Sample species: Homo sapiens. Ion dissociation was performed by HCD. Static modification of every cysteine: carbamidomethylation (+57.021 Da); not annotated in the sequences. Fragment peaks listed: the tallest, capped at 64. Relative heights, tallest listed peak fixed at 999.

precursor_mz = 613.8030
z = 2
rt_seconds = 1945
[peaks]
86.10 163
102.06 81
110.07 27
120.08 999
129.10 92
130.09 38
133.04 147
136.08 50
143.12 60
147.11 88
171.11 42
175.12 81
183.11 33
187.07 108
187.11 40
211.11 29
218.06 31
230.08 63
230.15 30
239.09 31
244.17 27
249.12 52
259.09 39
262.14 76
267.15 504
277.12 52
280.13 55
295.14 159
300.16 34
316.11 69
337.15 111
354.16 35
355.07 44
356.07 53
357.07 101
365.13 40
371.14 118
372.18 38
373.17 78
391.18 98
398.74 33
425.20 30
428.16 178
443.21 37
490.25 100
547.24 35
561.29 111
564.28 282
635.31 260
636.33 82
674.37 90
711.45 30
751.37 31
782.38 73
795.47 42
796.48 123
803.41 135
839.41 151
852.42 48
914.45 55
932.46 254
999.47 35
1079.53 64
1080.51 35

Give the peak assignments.
147.11 [y1 +K], 262.14 [y2 +D], 391.18 [y3 +E], 490.25 [y4 +V], 561.29 [y5 +A], 674.37 [y6 +L], 803.41 [y7 +E], 932.46 [y8 +E], 1079.53 [y9 +F], 295.14 [b2 +FF], 129.10 [y1-H2O], 130.09 [y1-NH3], 373.17 [y3-H2O], 914.45 [y8-H2O], 267.15 [a2], 143.12 [int(AV-CO)], 171.11 [int(AV)], 249.12 [int(FE-CO)], 259.09 [int(EE)], 277.12 [int(FE)], 300.16 [int(AVE)], 443.21 [int(EELA)], 86.10 [imm(L/I)], 102.06 [imm(E)], 120.08 [imm(F)]

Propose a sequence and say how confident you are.
FFEELAVEDK (99%)

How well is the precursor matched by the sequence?
Calculation gives m/z 613.8006, hence an error of +3.9 ppm.

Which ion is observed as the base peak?
What appears at m/z 120.08 is imm(F), namely the immonium ion of phenylalanine.